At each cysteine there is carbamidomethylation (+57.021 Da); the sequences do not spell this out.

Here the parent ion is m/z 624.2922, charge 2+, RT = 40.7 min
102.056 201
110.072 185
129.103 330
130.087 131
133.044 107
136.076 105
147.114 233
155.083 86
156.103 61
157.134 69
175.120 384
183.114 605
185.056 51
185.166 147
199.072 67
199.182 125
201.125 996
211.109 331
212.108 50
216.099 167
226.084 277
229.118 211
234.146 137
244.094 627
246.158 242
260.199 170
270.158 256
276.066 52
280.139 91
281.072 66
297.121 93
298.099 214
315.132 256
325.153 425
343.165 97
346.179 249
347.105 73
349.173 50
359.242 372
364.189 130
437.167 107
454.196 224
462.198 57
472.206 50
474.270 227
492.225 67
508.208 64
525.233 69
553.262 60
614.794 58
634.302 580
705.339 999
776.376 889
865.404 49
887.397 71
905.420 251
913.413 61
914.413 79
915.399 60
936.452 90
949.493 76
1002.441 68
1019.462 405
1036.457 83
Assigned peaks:
ion	m/z
y1	175.120
y2	246.158
y3	359.242
y4	474.270
y5	634.302
y6	705.339
y7	776.376
y8	905.420
y9	1019.462
b2	229.118
b3	343.165
b4	472.206
y9-NH3	1002.441
b2-H2O	211.109
b3-H2O	325.153
b4-H2O	454.196
b5-H2O	525.233
a1	102.056
a2	201.125
internal NE-CO	216.099
internal NE-H2O	226.084
internal NE	244.094
internal CD	276.066
internal NEA-H2O	297.121
internal NEA	315.132
internal ACD	347.105
Imm-C(cam)	133.044
Peptide: EVNEAACDIAR (confidence 0.99)
PTMs: only the fixed ones
Molecular formula: C49H82N16O20S
Error: +6.9 ppm
Share of listed intensity explained: 65%
Source protein: Betaine--homocysteine S-methyltransferase 1 (BHMT, Q93088)
Protein positions: 98-108

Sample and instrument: Organism of origin: Homo sapiens. Recorded for this sample: method: Q Exactive, LC-MS/MS. For these spectra the fragmentation method was HCD.